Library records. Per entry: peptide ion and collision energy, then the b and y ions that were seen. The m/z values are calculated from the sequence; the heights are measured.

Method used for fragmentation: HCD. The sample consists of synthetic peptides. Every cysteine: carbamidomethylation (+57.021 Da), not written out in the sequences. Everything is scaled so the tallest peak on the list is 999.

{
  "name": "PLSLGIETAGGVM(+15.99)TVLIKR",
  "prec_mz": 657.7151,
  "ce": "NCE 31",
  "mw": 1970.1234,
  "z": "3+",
  "mz_values": [175.119, 211.144, 265.195, 298.176, 303.214, 314.729, 365.253, 411.260, 416.298, 438.770, 468.282, 488.305, 516.815, 529.382, 545.326, 580.845, 581.366, 628.450, 631.368, 695.890, 710.408, 729.498, 752.432, 780.943, 811.456, 837.485, 876.534, 881.001, 882.493, 937.543, 939.515, 975.602, 996.536, 1032.623, 1089.645, 1095.604, 1160.682, 1261.730, 1390.772],
  "intensity_values": [290, 699, 20, 519, 210, 20, 100, 90, 180, 190, 150, 70, 150, 450, 220, 180, 240, 190, 300, 380, 130, 440, 220, 629, 60, 280, 360, 999, 130, 220, 40, 70, 140, 100, 330, 70, 180, 80, 80],
  "annotation": ["y1", "b2", "y4^2", "b3", "y2", "y5^2", "y6^2", "b4", "y3", "y7^2", "b5", "y8^2", "y9^2", "y4", "y10^2", "y11^2", "b6", "y5", "y12^2", "y13^2", "b7", "y6", "y14^2", "y15^2", "b8", "y16^2", "y7", "y17^2", "b9", "y18^2", "b10", "y8", "b11", "y9", "y10", "b12", "y11", "y12", "y13"]
}

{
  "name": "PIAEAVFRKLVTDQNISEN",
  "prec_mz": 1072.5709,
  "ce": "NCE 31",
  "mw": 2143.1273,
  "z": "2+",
  "mz_values": [133.061, 211.144, 262.103, 282.181, 349.135, 411.224, 462.219, 482.261, 563.343, 576.262, 581.329, 612.877, 663.401, 704.321, 720.914, 728.398, 784.943, 841.965, 867.463, 884.499, 898.507, 920.396, 931.984, 942.023, 967.503, 1006.544, 1012.594, 1019.464, 1125.678, 1224.746, 1260.643, 1325.794, 1416.744, 1440.821, 1563.812, 1568.880],
  "intensity_values": [125, 562, 83, 520, 229, 541, 83, 541, 42, 104, 375, 42, 62, 229, 291, 166, 229, 999, 42, 791, 749, 125, 62, 208, 125, 333, 291, 62, 520, 749, 42, 166, 62, 500, 83, 125],
  "annotation": ["y1", "b2", "y2", "b3", "y3", "b4", "y4", "b5", "b10^2", "y5", "b6", "b11^2", "b12^2", "y6", "b13^2", "b7", "b14^2", "b15^2", "y15^2", "b8", "b16^2", "y8", "y16^2", "b17^2", "y17^2", "b18^2", "b9", "y9", "b10", "b11", "y11", "b12", "y12", "b13", "y13", "b14"]
}

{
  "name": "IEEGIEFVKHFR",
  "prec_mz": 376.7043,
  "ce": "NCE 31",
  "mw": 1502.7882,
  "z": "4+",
  "mz_values": [175.119, 230.127, 243.134, 278.498, 294.174, 322.187, 343.708, 372.177, 417.243, 429.198, 459.246, 464.242, 481.764, 538.306, 566.817, 587.341, 686.410, 833.478, 962.521],
  "intensity_values": [230, 120, 300, 20, 180, 350, 190, 60, 270, 170, 999, 30, 250, 30, 110, 769, 290, 90, 80],
  "annotation": ["y1", "y3^2", "b2", "y6^3", "y4^2", "y2", "y5^2", "b3", "y6^2", "b4", "y3", "y11^3", "y7^2", "y8^2", "y9^2", "y4", "y5", "y6", "y7"]
}

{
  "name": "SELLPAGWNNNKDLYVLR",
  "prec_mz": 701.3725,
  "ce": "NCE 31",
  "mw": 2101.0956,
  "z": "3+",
  "mz_values": [175.119, 217.082, 288.203, 330.166, 387.271, 443.250, 550.335, 624.838, 663.419, 717.878, 746.389, 778.446, 781.907, 830.434, 886.976, 906.541, 943.518, 1020.584, 1134.627, 1248.670, 1491.770],
  "intensity_values": [80, 739, 30, 569, 40, 40, 50, 50, 110, 40, 170, 80, 120, 999, 90, 30, 30, 30, 40, 70, 10],
  "annotation": ["y1", "b2", "y2", "b3", "y3", "b4", "y4", "y10^2", "y5", "y11^2", "y12^2", "y6", "y13^2", "y14^2", "y15^2", "y7", "y16^2", "y8", "y9", "y10", "y12"]
}

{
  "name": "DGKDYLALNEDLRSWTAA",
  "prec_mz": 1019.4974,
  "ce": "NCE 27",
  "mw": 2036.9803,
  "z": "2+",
  "mz_values": [301.151, 416.178, 579.241, 691.352, 692.325, 763.362, 804.436, 876.446, 888.931, 919.463, 933.473, 939.455, 961.984, 974.974, 990.489, 1048.506, 1162.549, 1234.559, 1275.633, 1346.670, 1347.643, 1459.754],
  "intensity_values": [285, 714, 714, 285, 999, 714, 856, 571, 428, 285, 285, 714, 571, 571, 143, 428, 999, 143, 714, 714, 285, 143],
  "annotation": ["b3", "b4", "b5", "y6", "b6", "b7", "y7", "b8", "b15^2", "y8", "y16^2", "b16^2", "y17^2", "b17^2", "b9", "y9", "y10", "b11", "y11", "y12", "b12", "y13"]
}

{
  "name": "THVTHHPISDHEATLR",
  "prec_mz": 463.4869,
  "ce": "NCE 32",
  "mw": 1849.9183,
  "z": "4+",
  "mz_values": [175.119, 239.114, 288.203, 288.648, 338.182, 357.178, 363.698, 380.200, 389.251, 421.212, 421.539, 425.886, 439.230, 460.288, 464.553, 464.728, 471.573, 505.255, 521.270, 538.278, 563.275, 569.796, 576.289, 589.330, 631.805, 638.326, 706.855, 713.348, 726.389, 841.416, 928.448, 1041.532, 1125.544, 1138.585],
  "intensity_values": [240, 819, 60, 20, 380, 120, 300, 220, 280, 180, 80, 140, 140, 799, 40, 420, 80, 120, 300, 180, 260, 999, 280, 579, 40, 140, 20, 100, 240, 80, 420, 100, 20, 80],
  "annotation": ["y1", "b2", "y2", "b5^2", "b3", "b6^2", "y6^2", "y10^3", "y3", "y7^2", "b11^3", "y11^3", "b4", "y4", "b12^3", "y8^2", "y12^3", "y13^3", "y9^2", "y14^3", "b10^2", "y10^2", "b5", "y5", "b11^2", "y11^2", "y12^2", "b6", "y6", "y7", "y8", "y9", "b10", "y10"]
}

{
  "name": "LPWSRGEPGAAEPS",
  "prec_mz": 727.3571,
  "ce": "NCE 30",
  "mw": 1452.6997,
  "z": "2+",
  "mz_values": [106.050, 203.103, 211.144, 332.145, 490.751, 526.270, 561.788, 626.309, 628.294, 640.357, 670.815, 674.836, 826.421, 980.495, 1051.532, 1057.491, 1122.569, 1243.570, 1251.612],
  "intensity_values": [40, 999, 20, 20, 20, 80, 100, 120, 60, 10, 10, 10, 160, 20, 60, 10, 120, 20, 519],
  "annotation": ["y1", "y2", "b2", "y3", "b9^2", "b10^2", "b11^2", "b12^2", "y7", "b5", "y13^2", "b13^2", "b7", "b9", "b10", "y11", "b11", "y12", "b12"]
}

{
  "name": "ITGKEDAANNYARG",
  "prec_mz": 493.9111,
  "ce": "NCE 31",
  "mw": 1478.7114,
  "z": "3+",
  "mz_values": [215.139, 232.140, 290.646, 303.178, 347.667, 358.185, 393.703, 450.725, 466.241, 507.746, 529.298, 580.284, 604.786, 633.297, 644.325, 683.821, 694.327, 715.362, 765.364, 786.399, 836.401, 900.442, 951.428, 1014.485, 1080.470],
  "intensity_values": [333, 143, 24, 809, 24, 71, 48, 48, 785, 48, 48, 809, 190, 595, 95, 999, 666, 357, 238, 238, 190, 71, 190, 24, 262],
  "annotation": ["b2", "y2", "y5^2", "y3", "y6^2", "b7^2", "b8^2", "b9^2", "y4", "b10^2", "b5", "y5", "y11^2", "y12^2", "b6", "y13^2", "y6", "b7", "y7", "b8", "y8", "b9", "y9", "b10", "y10"]
}

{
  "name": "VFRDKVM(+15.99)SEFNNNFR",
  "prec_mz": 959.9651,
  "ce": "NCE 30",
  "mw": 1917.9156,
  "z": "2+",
  "mz_values": [175.119, 247.144, 322.187, 403.245, 436.230, 518.272, 550.273, 646.367, 664.316, 745.436, 758.846, 811.385, 892.471, 940.427, 979.503, 1027.459, 1108.546, 1174.495, 1273.563, 1401.658],
  "intensity_values": [521, 130, 87, 348, 130, 999, 130, 217, 130, 217, 130, 608, 261, 217, 87, 348, 130, 130, 87, 304],
  "annotation": ["y1", "b2", "y2", "b3", "y3", "b4", "y4", "b5", "y5", "b6", "y12^2", "y6", "b7", "y7", "b8", "y8", "b9", "y9", "y10", "y11"]
}